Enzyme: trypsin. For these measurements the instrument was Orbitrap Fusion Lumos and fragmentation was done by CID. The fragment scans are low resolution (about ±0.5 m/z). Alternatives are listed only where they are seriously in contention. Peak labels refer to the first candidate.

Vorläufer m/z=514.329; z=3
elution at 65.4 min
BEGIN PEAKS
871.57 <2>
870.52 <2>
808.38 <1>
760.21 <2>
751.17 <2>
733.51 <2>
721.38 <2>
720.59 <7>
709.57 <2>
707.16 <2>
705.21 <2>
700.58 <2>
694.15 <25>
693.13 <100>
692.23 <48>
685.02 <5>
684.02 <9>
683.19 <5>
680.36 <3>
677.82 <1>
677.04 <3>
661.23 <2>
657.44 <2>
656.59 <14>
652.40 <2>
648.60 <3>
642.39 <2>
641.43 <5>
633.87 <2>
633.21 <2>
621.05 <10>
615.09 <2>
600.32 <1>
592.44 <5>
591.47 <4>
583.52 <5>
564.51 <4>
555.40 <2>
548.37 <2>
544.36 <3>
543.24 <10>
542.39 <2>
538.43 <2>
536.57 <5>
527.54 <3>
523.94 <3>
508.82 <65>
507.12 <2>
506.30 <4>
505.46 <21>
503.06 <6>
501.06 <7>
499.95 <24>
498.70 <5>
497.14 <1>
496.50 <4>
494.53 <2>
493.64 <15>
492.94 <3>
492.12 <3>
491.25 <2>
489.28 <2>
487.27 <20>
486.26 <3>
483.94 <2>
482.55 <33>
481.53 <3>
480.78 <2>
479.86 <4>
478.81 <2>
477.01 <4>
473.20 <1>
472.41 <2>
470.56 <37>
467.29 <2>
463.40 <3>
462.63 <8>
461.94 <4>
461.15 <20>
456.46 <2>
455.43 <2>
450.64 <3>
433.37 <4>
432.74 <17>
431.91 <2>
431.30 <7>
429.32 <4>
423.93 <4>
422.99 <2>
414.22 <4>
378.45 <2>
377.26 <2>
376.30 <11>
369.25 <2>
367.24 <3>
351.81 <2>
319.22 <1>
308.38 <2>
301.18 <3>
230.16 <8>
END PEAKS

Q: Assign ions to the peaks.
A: {"301.18": "b1", "376.30": "y1", "377.26": "y1+i", "414.22": "b2", "499.95": "y4(2+)", "543.24": "b3", "544.36": "b3+i", "621.05": "y6(2+)", "680.36": "b4"}

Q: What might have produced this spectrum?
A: [TMT6plex]-ALEHQK[TMT6plex]K[TMT6plex] [98%]

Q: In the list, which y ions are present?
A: y1, y4 and y6.

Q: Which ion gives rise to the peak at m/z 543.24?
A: The ion observed at m/z 543.24 is b3. It represents the first 3 residues (ALE), charge 1+.

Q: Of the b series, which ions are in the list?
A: b1, b2, b3 and b4.